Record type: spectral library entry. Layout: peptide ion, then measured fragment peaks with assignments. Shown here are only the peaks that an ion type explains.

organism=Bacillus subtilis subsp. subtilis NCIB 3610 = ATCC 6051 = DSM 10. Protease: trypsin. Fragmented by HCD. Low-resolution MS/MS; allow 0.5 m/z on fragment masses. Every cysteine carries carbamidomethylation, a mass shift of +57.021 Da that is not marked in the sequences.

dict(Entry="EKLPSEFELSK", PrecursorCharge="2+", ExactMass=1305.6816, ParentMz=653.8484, peakList=[
    (234.2, 113, "y2"),
    (240.2, 797, "b2-18"),
    (258.1, 396, "b2"),
    (312.2, 135, "y5^2+"),
    (347.2, 97, "y3"),
    (353.2, 316, "b3-18"),
    (371.2, 661, "b3"),
    (372.1, 127, "b3 isotope"),
    (645.0, 218, "prec-18^2+"),
    (839.3, 120, "y7"),
    (840.4, 76, "y7 isotope"),
    (936.5, 1000, "y8"),
    (937.6, 241, "y8 isotope"),
    (1049.6, 193, "y9"),
    (1050.5, 144, "y9 isotope")
])
Estimated probability: 0.99

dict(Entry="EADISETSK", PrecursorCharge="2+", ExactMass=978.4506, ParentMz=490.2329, peakList=[
    (201.1, 202, "b2"),
    (216.1, 34, "y2-18"),
    (217.1, 42, "y2-17"),
    (234.2, 152, "y2"),
    (298.1, 153, "b3-18"),
    (316.1, 80, "b3"),
    (318.1, 36, "y3-17"),
    (335.2, 184, "y3"),
    (411.2, 47, "b4-18"),
    (446.2, 336, "y4-18"),
    (447.0, 21, "y4-18 isotope"),
    (464.2, 117, "y4"),
    (465.2, 28, "y4 isotope"),
    (498.1, 40, "b5-18"),
    (533.1, 84, "y5-18"),
    (551.2, 1000, "y5"),
    (552.2, 165, "y5 isotope"),
    (664.3, 150, "y6"),
    (665.3, 32, "y6 isotope"),
    (779.2, 248, "y7"),
    (780.3, 78, "y7 isotope"),
    (850.4, 41, "y8")
])
Estimated probability: 0.99

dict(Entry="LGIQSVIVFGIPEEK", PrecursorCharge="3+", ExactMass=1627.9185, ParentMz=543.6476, peakList=[
    (276.1, 214, "y2"),
    (356.1, 229, "b7^2+"),
    (410.1, 153, "y7^2+"),
    (412.1, 133, "b4"),
    (502.2, 1000, "y4"),
    (503.2, 127, "y4 isotope"),
    (580.3, 142, "b6-18"),
    (598.3, 281, "b6"),
    (672.3, 456, "y6"),
    (693.3, 104, "b7-18"),
    (711.3, 215, "b7"),
    (819.3, 393, "y7"),
    (820.3, 138, "y7 isotope"),
    (918.4, 123, "y8")
])
Estimated probability: 0.99

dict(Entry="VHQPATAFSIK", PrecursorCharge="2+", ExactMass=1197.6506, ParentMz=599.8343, peakList=[
    (209.1, 140, "a2"),
    (237.1, 1000, "b2"),
    (260.1, 103, "y2"),
    (365.2, 527, "b3"),
    (369.2, 229, "y7^2+"),
    (565.2, 183, "y5"),
    (591.1, 201, "prec-18^2+"),
    (666.3, 108, "y6"),
    (834.3, 589, "y8 or b8-18"),
    (945.4, 184, "y9-17"),
    (962.6, 161, "y9")
])
Estimated probability: 0.99

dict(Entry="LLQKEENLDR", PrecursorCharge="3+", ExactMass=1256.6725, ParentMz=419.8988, peakList=[
    (227.1, 112, "b2"),
    (242.1, 101, "b4^2+"),
    (290.1, 162, "y2"),
    (385.2, 117, "y3-18"),
    (403.1, 280, "y3"),
    (452.3, 268, "y7^2+"),
    (499.2, 201, "y4-18"),
    (507.7, 1000, "y8-18^2+ or y8-17^2+"),
    (516.3, 86, "y8^2+"),
    (517.2, 246, "y4"),
    (518.3, 65, "y4 isotope"),
    (572.9, 178, "y9^2+"),
    (646.2, 216, "y5"),
    (647.3, 57, "y5 isotope"),
    (758.2, 50, "y6-17"),
    (775.2, 386, "y6"),
    (776.3, 110, "y6 isotope"),
    (903.3, 250, "y7"),
    (904.4, 71, "y7 isotope")
])
Estimated probability: 0.99